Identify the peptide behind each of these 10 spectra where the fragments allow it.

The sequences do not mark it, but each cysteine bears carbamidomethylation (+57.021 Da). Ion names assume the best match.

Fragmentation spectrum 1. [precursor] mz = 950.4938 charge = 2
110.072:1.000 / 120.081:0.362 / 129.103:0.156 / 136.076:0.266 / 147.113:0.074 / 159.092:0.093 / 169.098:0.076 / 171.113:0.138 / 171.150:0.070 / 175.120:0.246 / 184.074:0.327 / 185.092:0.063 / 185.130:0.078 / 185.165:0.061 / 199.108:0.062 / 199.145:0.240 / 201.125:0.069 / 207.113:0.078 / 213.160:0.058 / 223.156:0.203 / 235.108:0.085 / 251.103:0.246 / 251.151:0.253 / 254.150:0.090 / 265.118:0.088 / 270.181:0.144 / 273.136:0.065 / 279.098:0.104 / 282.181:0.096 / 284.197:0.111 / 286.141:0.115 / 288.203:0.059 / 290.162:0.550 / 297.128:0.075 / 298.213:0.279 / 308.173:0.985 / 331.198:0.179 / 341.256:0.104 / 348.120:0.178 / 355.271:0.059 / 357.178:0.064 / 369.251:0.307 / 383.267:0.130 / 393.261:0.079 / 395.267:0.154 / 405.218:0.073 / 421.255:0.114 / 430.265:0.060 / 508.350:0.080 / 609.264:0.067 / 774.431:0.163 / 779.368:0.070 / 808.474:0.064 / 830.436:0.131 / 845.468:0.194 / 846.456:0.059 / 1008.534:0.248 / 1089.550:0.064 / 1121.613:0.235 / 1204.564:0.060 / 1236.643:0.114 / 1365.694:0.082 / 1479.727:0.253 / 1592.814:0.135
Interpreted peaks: 175.12 -> y1; 288.20 -> y2; 774.43 -> y7; 845.47 -> y8; 1008.53 -> y9; 1121.61 -> y10; 1236.64 -> y11; 1365.69 -> y12; 1479.73 -> y13; 1592.81 -> y14; 171.11 -> b2; 308.17 -> b3; 421.26 -> b4; 779.37 -> b7; 290.16 -> b3-H2O; 393.26 -> a4; 185.13 -> internal AL; 207.11 -> internal YA-CO; 223.16 -> internal LH-CO; 235.11 -> internal YA; 251.15 -> internal LH; 298.21 -> internal ALL; 357.18 -> internal LNE; 110.07 -> H immonium; 136.08 -> Y immonium
Sequences that fit:
#1 GLHLNEDIYAGMNALLR 0.99
Observed mass: 1898.973 Da

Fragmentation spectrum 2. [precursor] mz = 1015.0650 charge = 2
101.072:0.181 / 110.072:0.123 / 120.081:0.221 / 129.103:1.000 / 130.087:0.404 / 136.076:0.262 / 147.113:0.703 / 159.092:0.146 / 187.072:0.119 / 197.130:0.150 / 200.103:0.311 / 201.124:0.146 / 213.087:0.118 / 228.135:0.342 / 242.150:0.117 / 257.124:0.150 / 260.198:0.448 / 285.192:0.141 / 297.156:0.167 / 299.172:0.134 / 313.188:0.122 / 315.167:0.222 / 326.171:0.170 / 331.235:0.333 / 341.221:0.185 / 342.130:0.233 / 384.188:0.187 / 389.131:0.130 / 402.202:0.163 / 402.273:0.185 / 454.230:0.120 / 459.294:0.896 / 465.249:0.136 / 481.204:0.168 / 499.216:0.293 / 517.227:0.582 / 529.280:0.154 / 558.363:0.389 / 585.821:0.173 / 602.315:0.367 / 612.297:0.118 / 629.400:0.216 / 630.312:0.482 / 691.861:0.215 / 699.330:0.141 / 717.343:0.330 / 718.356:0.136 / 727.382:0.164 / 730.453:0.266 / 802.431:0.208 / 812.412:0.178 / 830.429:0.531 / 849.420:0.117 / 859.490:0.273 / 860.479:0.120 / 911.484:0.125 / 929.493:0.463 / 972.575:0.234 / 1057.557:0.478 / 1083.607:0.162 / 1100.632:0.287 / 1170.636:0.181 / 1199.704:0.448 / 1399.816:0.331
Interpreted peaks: 147.11 -> y1; 260.20 -> y2; 331.24 -> y3; 402.27 -> y4; 459.29 -> y5; 558.36 -> y6; 629.40 -> y7; 730.45 -> y8; 859.49 -> y9; 972.58 -> y10; 1100.63 -> y11; 1199.70 -> y12; 1399.82 -> y14; 315.17 -> b3; 402.20 -> b4; 517.23 -> b5; 630.31 -> b6; 717.34 -> b7; 830.43 -> b8; 929.49 -> b9; 1057.56 -> b10; 529.28 -> b10 2+; 1170.64 -> b11; 585.82 -> b11 2+; 129.10 -> y1-H2O; 130.09 -> y1-NH3; 1083.61 -> y11-NH3; 297.16 -> b3-H2O; 384.19 -> b4-H2O; 499.22 -> b5-H2O; 612.30 -> b6-H2O; 699.33 -> b7-H2O; 812.41 -> b8-H2O; 911.48 -> b9-H2O; 691.86 -> b13-H2O 2+; 727.38 -> b14-H2O 2+; 602.32 -> a6; 802.43 -> a8; 187.07 -> internal GE; 200.10 -> internal GAA; 201.12 -> internal IS; 228.14 -> internal VQ; 242.15 -> internal QL; 299.17 -> internal AVGA; 313.19 -> internal GAAI; 341.22 -> internal IVQ; 389.13 -> internal GESD; 101.07 -> Q immonium
Sequences that fit:
#1 KGESDISIVQLETAVGAAIK 0.99
Observed mass: 2028.115 Da

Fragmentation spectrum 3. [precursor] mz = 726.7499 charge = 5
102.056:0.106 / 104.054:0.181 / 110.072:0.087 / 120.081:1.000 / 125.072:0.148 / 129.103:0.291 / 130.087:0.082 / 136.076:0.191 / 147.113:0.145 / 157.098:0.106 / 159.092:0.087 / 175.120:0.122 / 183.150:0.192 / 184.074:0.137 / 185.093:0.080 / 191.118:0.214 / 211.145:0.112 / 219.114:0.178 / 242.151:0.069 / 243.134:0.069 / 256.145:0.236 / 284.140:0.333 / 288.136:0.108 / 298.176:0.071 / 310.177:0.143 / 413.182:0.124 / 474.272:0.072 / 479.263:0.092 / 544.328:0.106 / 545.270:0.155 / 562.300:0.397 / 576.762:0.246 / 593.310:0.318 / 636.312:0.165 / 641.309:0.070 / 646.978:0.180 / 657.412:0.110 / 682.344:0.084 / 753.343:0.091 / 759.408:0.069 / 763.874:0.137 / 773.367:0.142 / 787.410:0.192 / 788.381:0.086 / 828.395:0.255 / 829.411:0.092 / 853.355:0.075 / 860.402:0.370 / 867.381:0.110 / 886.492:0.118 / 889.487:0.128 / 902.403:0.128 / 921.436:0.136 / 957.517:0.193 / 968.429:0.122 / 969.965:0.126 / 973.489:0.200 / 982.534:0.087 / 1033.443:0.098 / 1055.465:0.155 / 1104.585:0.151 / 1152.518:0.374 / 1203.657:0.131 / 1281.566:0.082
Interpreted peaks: 147.11 -> y1; 310.18 -> y2; 593.31 -> y4; 753.34 -> y5; 867.38 -> y6; 968.43 -> y7; 1055.47 -> y8; 1152.52 -> y9; 576.76 -> y9 2+; 1281.57 -> y10; 562.30 -> b5; 787.41 -> b8; 957.52 -> b10; 479.26 -> b10 2+; 1104.59 -> b11; 1203.66 -> b12; 129.10 -> y1-H2O; 130.09 -> y1-NH3; 211.15 -> b2-NH3; 545.27 -> b5-NH3; 157.10 -> internal VG; 185.09 -> internal PS; 191.12 -> internal AF-CO; 219.11 -> internal AF; 243.13 -> internal LE; 256.15 -> internal PW-CO; 284.14 -> internal PW; 298.18 -> internal PIS; 102.06 -> E immonium; 104.05 -> M immonium; 120.08 -> F immonium; 136.08 -> Y immonium; 159.09 -> W immonium
Sequences that fit:
#1 KVGYNPAGVAFVPISGFNGDNMLEPSTNCPWYK 0.90
Observed mass: 3628.713 Da

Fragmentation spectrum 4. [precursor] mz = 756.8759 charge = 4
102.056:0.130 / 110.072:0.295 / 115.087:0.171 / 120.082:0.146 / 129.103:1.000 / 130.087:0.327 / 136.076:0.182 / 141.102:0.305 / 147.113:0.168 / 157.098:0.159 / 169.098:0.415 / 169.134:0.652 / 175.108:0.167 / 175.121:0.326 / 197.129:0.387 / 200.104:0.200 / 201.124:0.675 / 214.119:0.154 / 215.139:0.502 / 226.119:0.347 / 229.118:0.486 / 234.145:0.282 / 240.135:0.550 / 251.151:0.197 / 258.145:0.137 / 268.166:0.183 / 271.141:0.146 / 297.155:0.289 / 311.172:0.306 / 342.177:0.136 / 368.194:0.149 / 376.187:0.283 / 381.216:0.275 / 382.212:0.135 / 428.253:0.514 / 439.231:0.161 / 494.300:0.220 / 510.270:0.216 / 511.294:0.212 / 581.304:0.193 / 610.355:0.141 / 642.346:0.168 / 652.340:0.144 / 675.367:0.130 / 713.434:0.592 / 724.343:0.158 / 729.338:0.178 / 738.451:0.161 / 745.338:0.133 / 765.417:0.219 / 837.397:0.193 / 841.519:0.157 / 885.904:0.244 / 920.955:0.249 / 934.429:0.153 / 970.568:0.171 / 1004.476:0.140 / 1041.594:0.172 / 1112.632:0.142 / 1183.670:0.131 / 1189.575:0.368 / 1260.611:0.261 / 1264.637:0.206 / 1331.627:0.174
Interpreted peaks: 147.11 -> y1; 675.37 -> y6; 1189.58 -> y12; 1260.61 -> y13; 920.96 -> y21 2+; 229.12 -> b2; 642.35 -> b6; 129.10 -> y1-H2O; 130.09 -> y1-NH3; 258.15 -> y2-H2O; 201.12 -> a2; 200.10 -> internal GAA; 214.12 -> internal AAA; 240.14 -> internal AAP; 271.14 -> internal NVG; 311.17 -> internal AAAP; 368.19 -> internal PAAAG; 428.25 -> internal LLSN; 439.23 -> internal PAAAGA; 102.06 -> E immonium
Sequences that fit:
#1 DLLSNVGSGGAAAAPAAAGAAAAGGAAEEAKAEEK 0.90
Observed mass: 3023.474 Da

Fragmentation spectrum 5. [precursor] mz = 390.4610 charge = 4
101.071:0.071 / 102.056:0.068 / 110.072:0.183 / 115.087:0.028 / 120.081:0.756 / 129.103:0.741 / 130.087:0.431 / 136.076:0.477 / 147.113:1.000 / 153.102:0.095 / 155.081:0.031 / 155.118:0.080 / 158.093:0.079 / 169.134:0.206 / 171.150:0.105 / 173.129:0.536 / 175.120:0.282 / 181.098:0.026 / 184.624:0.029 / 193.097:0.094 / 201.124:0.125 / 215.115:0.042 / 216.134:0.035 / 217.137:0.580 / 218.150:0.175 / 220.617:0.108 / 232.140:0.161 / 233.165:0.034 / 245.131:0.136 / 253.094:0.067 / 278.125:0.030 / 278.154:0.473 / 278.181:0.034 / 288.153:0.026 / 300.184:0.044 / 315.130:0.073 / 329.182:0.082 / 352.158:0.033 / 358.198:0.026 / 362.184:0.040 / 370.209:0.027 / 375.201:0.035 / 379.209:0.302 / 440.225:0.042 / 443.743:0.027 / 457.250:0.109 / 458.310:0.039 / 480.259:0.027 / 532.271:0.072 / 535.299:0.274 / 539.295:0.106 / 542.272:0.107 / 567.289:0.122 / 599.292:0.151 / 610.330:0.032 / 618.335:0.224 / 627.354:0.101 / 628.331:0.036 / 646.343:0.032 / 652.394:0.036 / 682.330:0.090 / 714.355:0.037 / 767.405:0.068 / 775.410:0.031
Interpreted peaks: 147.11 -> y1; 218.15 -> y2; 532.27 -> y5; 201.12 -> b2; 288.15 -> b3; 767.41 -> b7; 129.10 -> y1-H2O; 130.09 -> y1-NH3; 329.18 -> y3-H2O; 627.35 -> y6-H2O; 628.33 -> y6-NH3; 375.20 -> b7-H2O 2+; 173.13 -> a2; 315.13 -> internal ANE; 480.26 -> internal KVDH; 102.06 -> E immonium; 110.07 -> H immonium; 120.08 -> F immonium
Sequences that fit:
#1 TVSKVDHFLANEAK 0.90
Observed mass: 1557.815 Da

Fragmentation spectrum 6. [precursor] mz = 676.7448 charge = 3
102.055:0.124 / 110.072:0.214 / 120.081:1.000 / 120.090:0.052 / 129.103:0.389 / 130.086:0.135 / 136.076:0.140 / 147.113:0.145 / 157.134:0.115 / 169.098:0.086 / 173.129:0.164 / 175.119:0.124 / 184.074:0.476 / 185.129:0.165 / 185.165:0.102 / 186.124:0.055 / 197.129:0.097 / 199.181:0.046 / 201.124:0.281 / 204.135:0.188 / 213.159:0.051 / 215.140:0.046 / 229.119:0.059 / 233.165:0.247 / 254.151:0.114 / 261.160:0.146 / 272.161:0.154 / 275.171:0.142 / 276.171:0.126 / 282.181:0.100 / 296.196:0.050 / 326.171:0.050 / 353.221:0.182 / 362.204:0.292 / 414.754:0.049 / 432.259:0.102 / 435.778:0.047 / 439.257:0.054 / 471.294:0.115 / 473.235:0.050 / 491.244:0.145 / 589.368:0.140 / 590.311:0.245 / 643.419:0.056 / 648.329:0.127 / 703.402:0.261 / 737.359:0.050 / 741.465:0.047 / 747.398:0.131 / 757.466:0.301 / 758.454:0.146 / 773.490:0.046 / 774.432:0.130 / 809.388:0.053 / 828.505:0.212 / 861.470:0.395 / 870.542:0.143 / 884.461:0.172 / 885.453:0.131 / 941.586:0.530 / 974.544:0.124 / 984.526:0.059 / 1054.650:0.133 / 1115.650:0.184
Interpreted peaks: 147.11 -> y1; 204.14 -> y2; 275.17 -> y3; 362.20 -> y4; 491.24 -> y5; 590.31 -> y6; 703.40 -> y7; 774.43 -> y8; 861.47 -> y9; 974.54 -> y10; 201.12 -> b2; 589.37 -> b5; 757.47 -> b7; 870.54 -> b8; 435.78 -> b8 2+; 941.59 -> b9; 471.29 -> b9 2+; 1054.65 -> b10; 129.10 -> y1-H2O; 130.09 -> y1-NH3; 186.12 -> y2-H2O; 473.24 -> y5-H2O; 173.13 -> a2; 157.13 -> internal AI-CO; 169.10 -> internal PA; 185.13 -> internal AI; 185.17 -> internal LV-CO; 213.16 -> internal LV; 229.12 -> internal VE; 254.15 -> internal LSA-H2O; 272.16 -> internal LSA; 276.17 -> internal FK; 282.18 -> internal IPA; 353.22 -> internal PAIA; 102.06 -> E immonium; 120.08 -> F immonium
Sequences that fit:
#1 LSFKIPAIALLSALVESAGK 0.99
Observed mass: 2027.213 Da

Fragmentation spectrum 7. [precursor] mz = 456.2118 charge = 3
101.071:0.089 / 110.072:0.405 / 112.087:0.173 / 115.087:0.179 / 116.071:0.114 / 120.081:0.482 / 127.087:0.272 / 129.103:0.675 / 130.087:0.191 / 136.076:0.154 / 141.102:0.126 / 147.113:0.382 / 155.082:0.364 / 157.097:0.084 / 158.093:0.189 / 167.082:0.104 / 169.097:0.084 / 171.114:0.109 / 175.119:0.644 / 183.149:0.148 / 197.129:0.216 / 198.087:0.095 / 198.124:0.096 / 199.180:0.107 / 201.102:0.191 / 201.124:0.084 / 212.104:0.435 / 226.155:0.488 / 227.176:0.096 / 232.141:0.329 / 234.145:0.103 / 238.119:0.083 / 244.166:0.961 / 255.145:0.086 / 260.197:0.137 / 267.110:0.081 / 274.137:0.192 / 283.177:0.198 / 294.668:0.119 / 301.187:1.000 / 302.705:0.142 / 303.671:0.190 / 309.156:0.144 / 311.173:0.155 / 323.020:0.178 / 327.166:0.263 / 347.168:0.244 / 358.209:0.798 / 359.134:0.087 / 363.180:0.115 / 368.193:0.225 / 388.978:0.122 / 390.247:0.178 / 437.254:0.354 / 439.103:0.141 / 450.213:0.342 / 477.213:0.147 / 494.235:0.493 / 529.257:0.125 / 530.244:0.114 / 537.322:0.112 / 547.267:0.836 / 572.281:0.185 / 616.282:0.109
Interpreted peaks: 175.12 -> y1; 363.18 -> y3; 450.21 -> y4; 547.27 -> y5; 274.14 -> y5 2+; 158.09 -> y1-NH3; 529.26 -> y5-H2O; 530.24 -> y5-NH3; 101.07 -> Q immonium; 112.09 -> R-NH3 immonium
Sequences that fit:
#1 GSS[Phospho]QLGPLPSGMR 0.50
#2 GS[Phospho]SQLGPLPSGMR 0.40
These differ only in where the modification sits.
Observed mass: 1365.614 Da

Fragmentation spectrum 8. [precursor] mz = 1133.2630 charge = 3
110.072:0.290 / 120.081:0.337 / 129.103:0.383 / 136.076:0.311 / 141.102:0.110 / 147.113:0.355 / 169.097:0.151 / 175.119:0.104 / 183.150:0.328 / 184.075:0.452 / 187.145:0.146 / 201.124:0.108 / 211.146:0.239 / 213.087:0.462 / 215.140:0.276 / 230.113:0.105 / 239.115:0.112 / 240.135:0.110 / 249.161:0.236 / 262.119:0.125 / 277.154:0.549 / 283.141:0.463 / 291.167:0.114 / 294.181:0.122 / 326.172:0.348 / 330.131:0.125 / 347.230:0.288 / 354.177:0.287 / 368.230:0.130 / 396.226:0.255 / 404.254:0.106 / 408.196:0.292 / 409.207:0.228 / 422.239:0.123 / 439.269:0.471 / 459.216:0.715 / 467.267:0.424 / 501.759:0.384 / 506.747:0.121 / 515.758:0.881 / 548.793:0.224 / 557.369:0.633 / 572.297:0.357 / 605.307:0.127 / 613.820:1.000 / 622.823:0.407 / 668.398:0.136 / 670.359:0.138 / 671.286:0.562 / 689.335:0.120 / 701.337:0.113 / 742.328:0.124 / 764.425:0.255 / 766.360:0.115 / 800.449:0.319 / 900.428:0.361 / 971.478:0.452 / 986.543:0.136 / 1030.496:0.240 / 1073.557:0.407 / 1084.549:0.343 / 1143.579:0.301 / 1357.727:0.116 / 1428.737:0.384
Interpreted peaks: 147.11 -> y1; 347.23 -> y3; 557.37 -> y5; 800.45 -> y7; 986.54 -> y9; 239.12 -> b2; 689.34 -> b6; 459.22 -> b8 2+; 1030.50 -> b9; 515.76 -> b9 2+; 1143.58 -> b10; 572.30 -> b10 2+; 622.82 -> b11 2+; 1357.73 -> b12; 1428.74 -> b13; 129.10 -> y1-H2O; 668.40 -> y6-NH3; 506.75 -> b9-H2O 2+; 613.82 -> b11-H2O 2+; 670.36 -> b12-H2O 2+; 326.17 -> internal PDL; 671.29 -> internal PDLTED; 110.07 -> H immonium
Sequences that fit:
#1 HTAEHLNNLITLAPDLTEDLLSSVDQPLTVK 0.90
Observed mass: 3396.767 Da

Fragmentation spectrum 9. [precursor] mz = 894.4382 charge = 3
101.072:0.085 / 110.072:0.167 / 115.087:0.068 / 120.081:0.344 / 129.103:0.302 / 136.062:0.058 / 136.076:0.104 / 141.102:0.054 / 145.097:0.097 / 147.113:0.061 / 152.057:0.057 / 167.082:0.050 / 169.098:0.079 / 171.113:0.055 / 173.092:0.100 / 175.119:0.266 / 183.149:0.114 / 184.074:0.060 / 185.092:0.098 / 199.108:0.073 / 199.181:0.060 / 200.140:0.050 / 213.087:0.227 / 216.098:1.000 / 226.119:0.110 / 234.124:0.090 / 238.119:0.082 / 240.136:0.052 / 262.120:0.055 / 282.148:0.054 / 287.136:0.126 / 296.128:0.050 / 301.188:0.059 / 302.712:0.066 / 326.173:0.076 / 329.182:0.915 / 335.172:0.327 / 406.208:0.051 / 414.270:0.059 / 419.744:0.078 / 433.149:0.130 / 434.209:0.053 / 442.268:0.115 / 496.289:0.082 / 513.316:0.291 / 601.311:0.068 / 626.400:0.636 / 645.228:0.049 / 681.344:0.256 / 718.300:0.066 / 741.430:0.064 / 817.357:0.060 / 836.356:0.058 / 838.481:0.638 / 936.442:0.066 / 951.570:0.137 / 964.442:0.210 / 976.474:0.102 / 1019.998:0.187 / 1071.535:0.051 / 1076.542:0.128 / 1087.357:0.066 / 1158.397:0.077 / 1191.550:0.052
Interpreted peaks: 175.12 -> y1; 513.32 -> y4; 626.40 -> y5; 741.43 -> y6; 838.48 -> y7; 419.74 -> y7 2+; 951.57 -> y8; 216.10 -> b2; 329.18 -> b3; 442.27 -> b4; 496.29 -> y4-NH3; 1071.54 -> y20-H3PO4 2+; 301.19 -> a3; 414.27 -> a4; 171.11 -> internal TP-CO; 185.09 -> internal PD-CO; 199.11 -> internal TP; 213.09 -> internal PD; 226.12 -> internal PQ; 326.17 -> internal LPD; 101.07 -> Q immonium
Sequences that fit:
#1 TNLIPPGTPDEDES[Phospho]AILPDIPQLR 0.50
#2 TNLIPPGT[Phospho]PDEDESAILPDIPQLR 0.40
These differ only in where the modification sits.
Observed mass: 2680.293 Da

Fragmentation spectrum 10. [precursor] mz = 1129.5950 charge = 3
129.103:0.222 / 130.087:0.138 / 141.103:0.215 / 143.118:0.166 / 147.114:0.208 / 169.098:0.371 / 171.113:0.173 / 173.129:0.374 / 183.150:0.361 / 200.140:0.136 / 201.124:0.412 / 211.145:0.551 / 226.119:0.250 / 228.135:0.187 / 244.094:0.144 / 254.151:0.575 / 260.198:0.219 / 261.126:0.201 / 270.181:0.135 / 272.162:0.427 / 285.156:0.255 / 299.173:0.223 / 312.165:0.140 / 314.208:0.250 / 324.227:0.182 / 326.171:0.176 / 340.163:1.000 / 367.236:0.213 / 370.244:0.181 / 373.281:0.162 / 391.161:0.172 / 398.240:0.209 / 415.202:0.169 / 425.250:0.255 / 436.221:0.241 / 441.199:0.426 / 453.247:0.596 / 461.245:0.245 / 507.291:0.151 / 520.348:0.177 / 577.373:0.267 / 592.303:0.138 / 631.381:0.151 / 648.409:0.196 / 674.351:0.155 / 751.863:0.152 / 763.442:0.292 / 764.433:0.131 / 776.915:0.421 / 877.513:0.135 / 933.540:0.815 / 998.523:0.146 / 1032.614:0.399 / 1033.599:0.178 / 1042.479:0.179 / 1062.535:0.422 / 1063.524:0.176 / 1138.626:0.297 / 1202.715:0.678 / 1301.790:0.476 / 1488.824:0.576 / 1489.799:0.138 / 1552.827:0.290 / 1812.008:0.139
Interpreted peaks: 147.11 -> y1; 260.20 -> y2; 373.28 -> y3; 520.35 -> y4; 648.41 -> y5; 763.44 -> y6; 933.54 -> y8; 1032.61 -> y9; 1202.72 -> y11; 1301.79 -> y12; 877.51 -> y17 2+; 201.12 -> b2; 314.21 -> b3; 461.25 -> b4; 1062.54 -> b10; 751.86 -> b14 2+; 129.10 -> y1-H2O; 130.09 -> y1-NH3; 631.38 -> y5-NH3; 173.13 -> a2; 226.12 -> internal PAG; 270.18 -> internal IVG; 285.16 -> internal GNI; 326.17 -> internal VEP; 340.16 -> internal PAGN; 391.16 -> internal DQF; 441.20 -> internal PIDD; 453.25 -> internal PAGNI
Sequences that fit:
#1 TVLM[Oxidation]MGGKVEPIDDMPAGNIVGLVGIDQFLLK 0.90
#2 TVLMM[Oxidation]GGKVEPIDDMPAGNIVGLVGIDQFLLK 0.10
These differ only in where the modification sits.
Observed mass: 3385.763 Da

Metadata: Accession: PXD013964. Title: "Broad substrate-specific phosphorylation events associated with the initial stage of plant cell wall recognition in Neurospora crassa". Organism(s): Neurospora crassa. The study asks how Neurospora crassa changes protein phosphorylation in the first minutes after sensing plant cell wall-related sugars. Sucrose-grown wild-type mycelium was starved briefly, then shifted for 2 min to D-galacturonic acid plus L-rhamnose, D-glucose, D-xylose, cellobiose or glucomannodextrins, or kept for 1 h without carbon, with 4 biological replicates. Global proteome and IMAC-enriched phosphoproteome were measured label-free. The protease here was trypsin. The measurements were made on Q Exactive.